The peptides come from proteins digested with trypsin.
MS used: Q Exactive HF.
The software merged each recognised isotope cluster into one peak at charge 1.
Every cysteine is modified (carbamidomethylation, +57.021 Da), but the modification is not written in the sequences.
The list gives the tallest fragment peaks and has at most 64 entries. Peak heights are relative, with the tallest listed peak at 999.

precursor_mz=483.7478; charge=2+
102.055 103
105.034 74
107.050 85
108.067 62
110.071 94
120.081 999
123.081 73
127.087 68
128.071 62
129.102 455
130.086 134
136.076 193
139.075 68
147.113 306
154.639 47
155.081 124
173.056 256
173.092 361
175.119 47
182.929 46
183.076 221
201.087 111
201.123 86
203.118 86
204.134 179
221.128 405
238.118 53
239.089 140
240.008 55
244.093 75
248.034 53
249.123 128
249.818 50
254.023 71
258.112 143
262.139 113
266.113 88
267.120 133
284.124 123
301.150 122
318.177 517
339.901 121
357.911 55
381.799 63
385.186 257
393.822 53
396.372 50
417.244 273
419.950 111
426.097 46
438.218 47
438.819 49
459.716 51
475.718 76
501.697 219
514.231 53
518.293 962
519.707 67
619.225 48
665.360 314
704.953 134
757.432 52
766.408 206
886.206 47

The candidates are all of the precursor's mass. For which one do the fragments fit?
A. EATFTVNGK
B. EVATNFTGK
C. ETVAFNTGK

Candidate A: EATFTVNGK. Matched fragment ions of the b and y series: 8 for A, 2 for B and 2 for C.

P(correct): 99%
What each peak is: 102.055 is a1; 120.081 is imm F; 129.102 is y1-H2O; 130.086 is y1-NH3; 147.113 is y1; 173.092 is a2; 183.076 is b2-H2O; 201.087 is b2; 201.123 is int. TV; 204.134 is y2; 221.128 is int. TF-CO; 249.123 is int. TF; 284.124 is b3-H2O; 301.150 is y3-NH3; 318.177 is y3; 417.244 is y4; 518.293 is y5; 665.360 is y6; 766.408 is y7